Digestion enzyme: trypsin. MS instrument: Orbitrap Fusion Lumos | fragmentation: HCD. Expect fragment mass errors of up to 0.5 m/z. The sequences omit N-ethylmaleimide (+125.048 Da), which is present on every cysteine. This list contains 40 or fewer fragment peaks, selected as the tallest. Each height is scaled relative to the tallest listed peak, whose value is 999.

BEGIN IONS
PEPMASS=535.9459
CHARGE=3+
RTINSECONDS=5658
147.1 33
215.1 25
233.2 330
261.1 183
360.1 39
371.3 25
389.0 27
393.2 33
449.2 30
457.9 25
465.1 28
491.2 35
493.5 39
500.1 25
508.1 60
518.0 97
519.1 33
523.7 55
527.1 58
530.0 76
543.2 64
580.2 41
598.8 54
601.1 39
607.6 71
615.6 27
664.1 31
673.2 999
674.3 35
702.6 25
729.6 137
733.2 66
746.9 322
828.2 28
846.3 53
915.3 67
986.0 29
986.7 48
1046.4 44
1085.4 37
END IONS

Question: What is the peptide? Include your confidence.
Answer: {"FIMEVAWQAHFVK": 0.99}

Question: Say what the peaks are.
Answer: 147.1 y1 | 233.2 a2 | 261.1 b2 | 393.2 y3 | 543.2 y9^2 | 601.1 y5 | 673.2 y11^2 | 729.6 y12^2 | 915.3 y7 | 1085.4 y9

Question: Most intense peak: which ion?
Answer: Peak m/z 673.2 -> y11^2: the last 11 residues (MEVAWQAHFVK), charge 2+.